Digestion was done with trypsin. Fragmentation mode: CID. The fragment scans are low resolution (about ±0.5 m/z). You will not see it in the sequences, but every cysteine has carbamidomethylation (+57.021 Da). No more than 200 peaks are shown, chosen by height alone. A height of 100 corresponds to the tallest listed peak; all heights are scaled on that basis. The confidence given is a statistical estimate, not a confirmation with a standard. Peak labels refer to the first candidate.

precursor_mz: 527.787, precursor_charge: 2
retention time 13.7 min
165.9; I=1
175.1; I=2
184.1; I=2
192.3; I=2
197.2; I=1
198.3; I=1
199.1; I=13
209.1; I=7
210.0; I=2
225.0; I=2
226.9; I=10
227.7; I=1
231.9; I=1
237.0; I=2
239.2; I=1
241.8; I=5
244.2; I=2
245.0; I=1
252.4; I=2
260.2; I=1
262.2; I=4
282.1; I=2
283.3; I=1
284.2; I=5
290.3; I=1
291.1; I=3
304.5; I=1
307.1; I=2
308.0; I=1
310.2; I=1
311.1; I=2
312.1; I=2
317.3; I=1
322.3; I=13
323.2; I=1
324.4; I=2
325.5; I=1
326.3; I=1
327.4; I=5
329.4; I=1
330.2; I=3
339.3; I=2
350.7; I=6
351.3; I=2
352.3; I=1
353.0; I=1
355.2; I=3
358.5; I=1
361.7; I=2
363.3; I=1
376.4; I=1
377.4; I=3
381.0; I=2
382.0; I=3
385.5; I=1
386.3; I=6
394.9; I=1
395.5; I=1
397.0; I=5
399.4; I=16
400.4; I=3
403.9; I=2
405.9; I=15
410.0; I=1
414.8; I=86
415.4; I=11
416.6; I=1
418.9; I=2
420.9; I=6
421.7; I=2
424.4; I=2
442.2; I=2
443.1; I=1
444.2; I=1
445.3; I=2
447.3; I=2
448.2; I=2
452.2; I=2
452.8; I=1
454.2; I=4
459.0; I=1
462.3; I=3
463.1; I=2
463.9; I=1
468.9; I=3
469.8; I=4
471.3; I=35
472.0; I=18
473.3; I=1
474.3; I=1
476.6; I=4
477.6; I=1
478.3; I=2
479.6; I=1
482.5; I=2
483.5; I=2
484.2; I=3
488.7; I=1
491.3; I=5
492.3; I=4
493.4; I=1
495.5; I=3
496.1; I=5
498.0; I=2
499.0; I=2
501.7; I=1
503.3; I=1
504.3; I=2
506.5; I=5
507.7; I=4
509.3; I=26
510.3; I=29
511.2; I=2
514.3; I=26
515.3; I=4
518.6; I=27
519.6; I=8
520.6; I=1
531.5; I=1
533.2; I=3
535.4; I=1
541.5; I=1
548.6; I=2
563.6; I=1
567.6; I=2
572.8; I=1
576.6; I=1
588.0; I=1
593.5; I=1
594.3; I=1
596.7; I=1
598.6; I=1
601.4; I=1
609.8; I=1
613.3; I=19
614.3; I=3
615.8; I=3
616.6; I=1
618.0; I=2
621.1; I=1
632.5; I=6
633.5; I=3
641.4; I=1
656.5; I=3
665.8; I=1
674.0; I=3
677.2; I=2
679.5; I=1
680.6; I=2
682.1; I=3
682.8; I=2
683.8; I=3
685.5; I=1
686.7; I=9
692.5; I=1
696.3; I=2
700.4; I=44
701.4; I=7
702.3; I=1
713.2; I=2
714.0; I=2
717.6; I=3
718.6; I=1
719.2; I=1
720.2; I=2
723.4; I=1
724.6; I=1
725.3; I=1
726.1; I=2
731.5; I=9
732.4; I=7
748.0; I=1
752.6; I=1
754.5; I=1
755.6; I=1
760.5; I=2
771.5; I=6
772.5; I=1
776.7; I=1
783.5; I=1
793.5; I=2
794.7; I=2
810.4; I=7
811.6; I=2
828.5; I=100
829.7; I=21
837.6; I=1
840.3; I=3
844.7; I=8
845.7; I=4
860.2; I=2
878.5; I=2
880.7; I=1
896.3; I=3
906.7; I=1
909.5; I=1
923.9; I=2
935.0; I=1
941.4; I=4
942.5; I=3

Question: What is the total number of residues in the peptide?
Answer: 10 residues long.

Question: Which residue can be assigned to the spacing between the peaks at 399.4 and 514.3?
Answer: The spacing of 114.9 matches aspartate (D), whose residue mass is 115.0.

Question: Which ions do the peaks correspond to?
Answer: y1 +R (175.1), y2 +S (262.2), y3 +H (399.4), y4 +D (514.3), y5 +V (613.3), y6 +S (700.4), y8 +GA (828.5), y8++ (414.8), y9 +L (941.4), y9++ (471.3), b3 +ILG (284.2), b4 +A (355.2), y8-H2O (810.4), y8-H2O++ (405.9), b2-H2O (209.1), a2 (199.1), a4 (327.4), p-H2O++ (518.6), y3 M+1 (400.4), y4 M+1 (515.3), y5 M+1 (614.3), y6 M+1 (701.4), y8-H2O M+1 (811.6), y8 M+1 (829.7), y9 M+1 (942.5)

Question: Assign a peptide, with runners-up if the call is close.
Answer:
  ILGASVDHSR (0.99)

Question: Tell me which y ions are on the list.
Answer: y1, y2, y3, y4, y5, y6, y8 and y9.

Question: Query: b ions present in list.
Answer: b3 and b4.